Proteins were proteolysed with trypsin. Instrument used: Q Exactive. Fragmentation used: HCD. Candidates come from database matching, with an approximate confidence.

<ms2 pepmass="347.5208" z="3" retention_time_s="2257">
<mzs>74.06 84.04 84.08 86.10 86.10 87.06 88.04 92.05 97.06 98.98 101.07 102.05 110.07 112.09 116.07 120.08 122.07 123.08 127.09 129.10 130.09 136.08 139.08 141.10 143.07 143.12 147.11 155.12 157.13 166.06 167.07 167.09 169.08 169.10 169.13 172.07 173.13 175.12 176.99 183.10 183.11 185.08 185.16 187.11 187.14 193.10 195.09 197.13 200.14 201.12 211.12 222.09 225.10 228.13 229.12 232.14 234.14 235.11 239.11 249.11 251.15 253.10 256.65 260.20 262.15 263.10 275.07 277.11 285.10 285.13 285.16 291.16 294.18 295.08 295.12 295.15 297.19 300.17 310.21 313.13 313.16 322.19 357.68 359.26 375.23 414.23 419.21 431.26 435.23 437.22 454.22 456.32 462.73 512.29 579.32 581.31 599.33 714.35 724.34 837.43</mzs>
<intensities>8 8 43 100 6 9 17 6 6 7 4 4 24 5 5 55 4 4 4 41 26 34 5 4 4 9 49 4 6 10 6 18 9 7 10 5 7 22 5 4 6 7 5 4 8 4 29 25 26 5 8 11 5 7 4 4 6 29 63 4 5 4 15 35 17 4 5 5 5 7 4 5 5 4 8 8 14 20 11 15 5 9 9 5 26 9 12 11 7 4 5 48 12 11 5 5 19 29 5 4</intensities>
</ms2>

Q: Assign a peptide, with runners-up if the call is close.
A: VNLDSHISR [99%]

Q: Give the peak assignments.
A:
86.10: immonium L/I
87.06: immonium N
88.04: immonium D
110.07: immonium H
112.09: immonium R-17
175.12: y1
256.65: y4^2+
262.15: y2
291.16: y5-18^2+
300.17: y5^2+
357.68: y6^2+
375.23: y3
462.73: y8-17^2+
512.29: y4
581.31: y5-18
599.33: y5
714.35: y6